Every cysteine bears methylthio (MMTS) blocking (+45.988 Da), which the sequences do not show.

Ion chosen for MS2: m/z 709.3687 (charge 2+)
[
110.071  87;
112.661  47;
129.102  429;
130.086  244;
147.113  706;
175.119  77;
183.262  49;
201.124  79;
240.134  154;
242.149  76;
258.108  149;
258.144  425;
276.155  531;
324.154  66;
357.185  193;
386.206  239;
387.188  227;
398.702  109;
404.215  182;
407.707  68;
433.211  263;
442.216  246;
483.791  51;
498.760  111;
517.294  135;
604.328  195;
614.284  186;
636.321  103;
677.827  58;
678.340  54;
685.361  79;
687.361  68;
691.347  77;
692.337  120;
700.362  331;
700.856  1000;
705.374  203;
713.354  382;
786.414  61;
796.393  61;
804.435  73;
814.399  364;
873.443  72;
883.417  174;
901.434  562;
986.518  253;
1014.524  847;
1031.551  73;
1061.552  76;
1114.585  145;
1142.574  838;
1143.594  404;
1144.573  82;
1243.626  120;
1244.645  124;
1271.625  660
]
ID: RAEQEVTSLQEK 99%
Elemental formula: C58H100N18O23 | Theoretical neutral mass: 1416.7209 Da | Share of listed intensity explained: 86% | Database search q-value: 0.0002 | Order not shown by the fragments: R1-E3, Q4-E5
Peak labels: 129.102 (y1-H2O+), 130.086 (y1-NH3+), 147.113 (y1+), 201.124 (internal-VT), 242.149 (internal-LQ), 258.108 (internal-EQ), 258.144 (y2-H2O+), 276.155 (y2+), 357.185 (b3+), 386.206 (y3-H2O+), 387.188 (y3-NH3+), 398.702 (b7-H2O++), 404.215 (y3+), 407.707 (b7++), 442.216 (b8-H2O++), 498.760 (b9-H2O++), 517.294 (y4+), 604.328 (y5+), 614.284 (b5+), 636.321 (b11++), 685.361 (a6+), 687.361 (y6-H2O+), 700.362 (prec-H2O++), 700.856 (prec-NH3++), 705.374 (y6+), 713.354 (b6+), 786.414 (a7+), 796.393 (b7-H2O+), 804.435 (y7+), 814.399 (b7+), 873.443 (a8+), 883.417 (b8-H2O+), 901.434 (b8+), 986.518 (a9+), 1014.524 (b9+), 1061.552 (y9+), 1114.585 (a10+), 1142.574 (b10+), 1243.626 (y11-H2O+), 1271.625 (b11+)

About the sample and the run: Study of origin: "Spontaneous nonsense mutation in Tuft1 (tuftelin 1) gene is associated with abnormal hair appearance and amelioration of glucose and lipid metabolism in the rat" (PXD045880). organism=Rattus norvegicus. Sample conditions: strain: BXH6 recombinant inbred; material: liver; genotype: wild type. The proteins were cleaved with trypsin. Instrument used: Orbitrap Exploris 480. Fragmentation used: HCD.